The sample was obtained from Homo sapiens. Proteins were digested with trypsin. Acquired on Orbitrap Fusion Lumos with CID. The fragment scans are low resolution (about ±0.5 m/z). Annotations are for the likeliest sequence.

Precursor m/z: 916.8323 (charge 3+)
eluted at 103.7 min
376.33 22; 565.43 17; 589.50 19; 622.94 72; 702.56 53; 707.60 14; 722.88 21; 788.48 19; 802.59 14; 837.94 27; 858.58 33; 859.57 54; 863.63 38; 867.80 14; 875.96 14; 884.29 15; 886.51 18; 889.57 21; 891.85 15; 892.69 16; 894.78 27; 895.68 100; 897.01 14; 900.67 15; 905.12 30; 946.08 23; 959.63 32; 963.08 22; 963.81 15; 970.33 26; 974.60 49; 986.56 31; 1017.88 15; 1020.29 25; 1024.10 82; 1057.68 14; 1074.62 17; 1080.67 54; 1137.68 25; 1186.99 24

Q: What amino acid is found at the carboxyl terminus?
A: That is lysine (K).

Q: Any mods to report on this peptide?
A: Yes; a TMT 6/10/11-plex tag on the N-terminus and a TMT 6/10/11-plex tag on K21.

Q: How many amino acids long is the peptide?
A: The peptide is 21 residues long.

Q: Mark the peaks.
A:
376.33,y1
565.43,b8++
589.50,y3
622.94,b9++
702.56,y4
722.88,b11++
837.94,b13++
858.58,y6
867.80,y14++
886.51,b14-H2O++
895.68,b14++
900.67,b6-NH3
946.08,b15++
959.63,y7
974.60,b16++
1024.10,b17++
1057.68,y8-NH3
1074.62,y8
1080.67,b18++
1137.68,b19++

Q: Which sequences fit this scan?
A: (tmt)-RVTFALPDDAETEDTGVLNVK(tmt)
Conf.: secure